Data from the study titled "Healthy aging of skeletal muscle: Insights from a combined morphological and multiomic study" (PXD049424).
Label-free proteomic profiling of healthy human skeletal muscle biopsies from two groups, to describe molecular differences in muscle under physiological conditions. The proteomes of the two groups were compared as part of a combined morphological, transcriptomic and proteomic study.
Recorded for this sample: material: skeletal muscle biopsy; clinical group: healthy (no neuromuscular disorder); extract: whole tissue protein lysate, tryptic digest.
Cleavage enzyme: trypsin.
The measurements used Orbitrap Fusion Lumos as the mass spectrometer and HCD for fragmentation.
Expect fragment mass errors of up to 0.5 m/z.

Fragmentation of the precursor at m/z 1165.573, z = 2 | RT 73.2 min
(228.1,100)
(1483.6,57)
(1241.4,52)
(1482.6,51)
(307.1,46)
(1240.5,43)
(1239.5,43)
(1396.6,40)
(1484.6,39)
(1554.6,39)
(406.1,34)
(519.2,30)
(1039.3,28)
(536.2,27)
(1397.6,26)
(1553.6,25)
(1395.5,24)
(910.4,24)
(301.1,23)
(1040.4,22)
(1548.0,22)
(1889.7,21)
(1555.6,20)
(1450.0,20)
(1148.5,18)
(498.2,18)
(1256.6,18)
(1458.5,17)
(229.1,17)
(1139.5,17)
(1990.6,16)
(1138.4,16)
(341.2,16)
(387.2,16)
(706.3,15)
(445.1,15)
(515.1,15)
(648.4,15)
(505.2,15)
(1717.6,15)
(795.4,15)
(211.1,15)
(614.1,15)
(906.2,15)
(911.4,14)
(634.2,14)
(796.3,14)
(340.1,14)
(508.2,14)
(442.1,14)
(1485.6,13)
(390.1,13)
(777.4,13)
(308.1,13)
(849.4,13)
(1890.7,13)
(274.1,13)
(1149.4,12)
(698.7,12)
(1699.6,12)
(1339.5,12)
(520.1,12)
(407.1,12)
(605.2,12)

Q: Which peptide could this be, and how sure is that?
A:
1) VQITGDYASGVTVEDFEIVC[Carbamidomethyl]K, 90%

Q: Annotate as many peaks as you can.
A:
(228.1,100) [b2]
(1483.6,57) [y13 13C]
(1241.4,52) [unassigned]
(1482.6,51) [y13]
(307.1,46) [y2]
(1240.5,43) [unassigned]
(1239.5,43) [y10]
(1396.6,40) [unassigned]
(1484.6,39) [unassigned]
(1554.6,39) [unassigned]
(406.1,34) [y3]
(519.2,30) [y4]
(1039.3,28) [y8]
(536.2,27) [unassigned]
(1397.6,26) [unassigned]
(1553.6,25) [y14]
(1395.5,24) [y12]
(910.4,24) [y7]
(301.1,23) [unassigned]
(1040.4,22) [y8 13C]
(1548.0,22) [unassigned]
(1889.7,21) [unassigned]
(1555.6,20) [unassigned]
(1450.0,20) [unassigned]
(1148.5,18) [unassigned]
(498.2,18) [unassigned]
(1256.6,18) [unassigned]
(1458.5,17) [unassigned]
(229.1,17) [unassigned]
(1139.5,17) [unassigned]
(1990.6,16) [unassigned]
(1138.4,16) [y9]
(341.2,16) [b3]
(387.2,16) [unassigned]
(706.3,15) [unassigned]
(445.1,15) [unassigned]
(515.1,15) [unassigned]
(648.4,15) [y5]
(505.2,15) [unassigned]
(1717.6,15) [unassigned]
(795.4,15) [y6]
(211.1,15) [b2-NH3]
(614.1,15) [b6]
(906.2,15) [unassigned]
(911.4,14) [y7 13C]
(634.2,14) [unassigned]
(796.3,14) [unassigned]
(340.1,14) [unassigned]
(508.2,14) [unassigned]
(442.1,14) [b4]
(1485.6,13) [unassigned]
(390.1,13) [unassigned]
(777.4,13) [b7 or y14++]
(308.1,13) [unassigned]
(849.4,13) [unassigned]
(1890.7,13) [unassigned]
(274.1,13) [unassigned]
(1149.4,12) [unassigned]
(698.7,12) [y12++]
(1699.6,12) [unassigned]
(1339.5,12) [unassigned]
(520.1,12) [y4 13C]
(407.1,12) [y3 13C]
(605.2,12) [unassigned]